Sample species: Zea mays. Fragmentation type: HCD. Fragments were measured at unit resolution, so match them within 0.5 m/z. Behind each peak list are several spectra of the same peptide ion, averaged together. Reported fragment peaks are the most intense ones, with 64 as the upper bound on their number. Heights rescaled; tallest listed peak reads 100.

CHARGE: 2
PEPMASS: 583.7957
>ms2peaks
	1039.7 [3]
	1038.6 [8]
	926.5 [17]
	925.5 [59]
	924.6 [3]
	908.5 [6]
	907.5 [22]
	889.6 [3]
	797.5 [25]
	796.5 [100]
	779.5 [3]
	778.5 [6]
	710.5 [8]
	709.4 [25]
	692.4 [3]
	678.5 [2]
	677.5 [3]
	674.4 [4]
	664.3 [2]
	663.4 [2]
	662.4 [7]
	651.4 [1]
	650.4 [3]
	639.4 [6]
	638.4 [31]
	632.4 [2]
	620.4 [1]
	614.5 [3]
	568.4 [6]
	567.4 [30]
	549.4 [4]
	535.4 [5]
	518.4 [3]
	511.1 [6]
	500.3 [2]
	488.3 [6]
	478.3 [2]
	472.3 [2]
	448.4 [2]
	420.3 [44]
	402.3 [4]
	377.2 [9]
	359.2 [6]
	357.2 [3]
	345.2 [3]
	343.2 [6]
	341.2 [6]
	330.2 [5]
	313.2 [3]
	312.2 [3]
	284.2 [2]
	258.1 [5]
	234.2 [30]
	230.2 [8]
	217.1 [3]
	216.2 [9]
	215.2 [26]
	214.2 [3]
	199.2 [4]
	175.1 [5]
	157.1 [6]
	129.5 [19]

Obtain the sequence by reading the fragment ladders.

A precursor at m/z 583.7957 with charge 2+ means a neutral mass of 1165.577 Da.

y series from the C-terminal end, starting value H2O + H+ (19.018):
y2 234.2: +215.2 = a gap that fits K/Q + S, or N + T (order open)
y3 420.3: +186.1 = W
y4 567.4: +147.1 = F
y5 638.4: +71.0 = A
y6 709.4: +71.0 = A
y7 796.5: +87.1 = S
y8 925.5: +129.0 = E
y9 1038.6: +113.1 = L/I
Going from the last y ion to the whole peptide (MH+): 128.0 = a gap that fits K/Q, or A + G (order open)

Putting the steps together: (128.0 Da)LESAAFW(215.2 Da). This is not a full sequence. Mass does not tell L from I, so L stands for either.

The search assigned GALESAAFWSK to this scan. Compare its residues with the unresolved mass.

Gap 128.0 -> GA (128.059)
Gap 215.2 -> SK (215.127)
The whole peptide comes to 1165.577 Da, against 1165.577 measured.

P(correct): 99%
Peak annotations: 214.2: a3 | 234.2: y2 | 343.2: a4 | 402.3: y3-H2O | 420.3: y3 | 549.4: y4-H2O | 567.4: y4 | 568.4: y4 isotope | 620.4: y5-H2O | 638.4: y5 | 639.4: y5 isotope | 692.4: y6-NH3 | 709.4: y6 | 710.5: y6 isotope | 778.5: y7-H2O | 796.5: y7 | 797.5: y7 isotope | 907.5: y8-H2O | 925.5: y8 | 926.5: y8 isotope | 1038.6: y9 | 1039.7: y9 isotope